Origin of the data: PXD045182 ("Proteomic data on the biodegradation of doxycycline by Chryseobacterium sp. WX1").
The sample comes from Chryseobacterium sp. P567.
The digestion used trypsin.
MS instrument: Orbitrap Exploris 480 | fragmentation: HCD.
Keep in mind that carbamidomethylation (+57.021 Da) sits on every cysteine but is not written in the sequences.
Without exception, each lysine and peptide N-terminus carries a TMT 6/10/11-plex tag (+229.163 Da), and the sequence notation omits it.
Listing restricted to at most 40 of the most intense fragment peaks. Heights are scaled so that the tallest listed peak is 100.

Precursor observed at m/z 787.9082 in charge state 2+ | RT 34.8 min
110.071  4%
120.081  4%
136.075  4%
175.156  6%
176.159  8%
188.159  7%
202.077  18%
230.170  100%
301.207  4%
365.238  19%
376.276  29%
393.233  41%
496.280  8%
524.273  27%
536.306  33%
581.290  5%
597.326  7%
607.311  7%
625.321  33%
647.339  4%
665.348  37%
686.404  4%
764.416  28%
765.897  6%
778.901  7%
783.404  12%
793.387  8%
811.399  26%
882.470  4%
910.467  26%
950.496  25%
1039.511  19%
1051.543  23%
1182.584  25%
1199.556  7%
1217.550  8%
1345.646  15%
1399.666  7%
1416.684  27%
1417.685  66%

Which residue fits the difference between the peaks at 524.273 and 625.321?
The residue mass of threonine (T) is 101.048, which matches the gap of 101.048.

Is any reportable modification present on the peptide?
No, there is none to report.

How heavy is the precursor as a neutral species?
Mass (neutral) 1573.802 Da, computed as (m/z − 1.00728) × 2.

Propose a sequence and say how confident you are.
YMTWVECK, near certain

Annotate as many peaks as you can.
376.28	y1
536.31	y2
665.35	y3
764.42	y4
950.50	y5
1051.54	y6
1182.58	y7
393.23	b1
524.27	b2
625.32	b3
811.40	b4
910.47	b5
1039.51	b6
647.34	y3-H2O
607.31	b3-H2O
793.39	b4-H2O
365.24	a1
496.28	a2
597.33	a3
783.40	a4
882.47	a5
778.90	prec-H2O(2+)
136.08	imm(Y)
230.17	tag ion

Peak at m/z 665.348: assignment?
The ion y3 accounts for m/z 665.348: the last 3 residues (ECK), charge 1+.

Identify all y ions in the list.
y1, y2, y3, y4, y5, y6 and y7.

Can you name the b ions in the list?
b1, b2, b3, b4, b5 and b6.

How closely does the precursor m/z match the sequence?
Theoretical m/z = 787.9092, thus error = -1.3 ppm.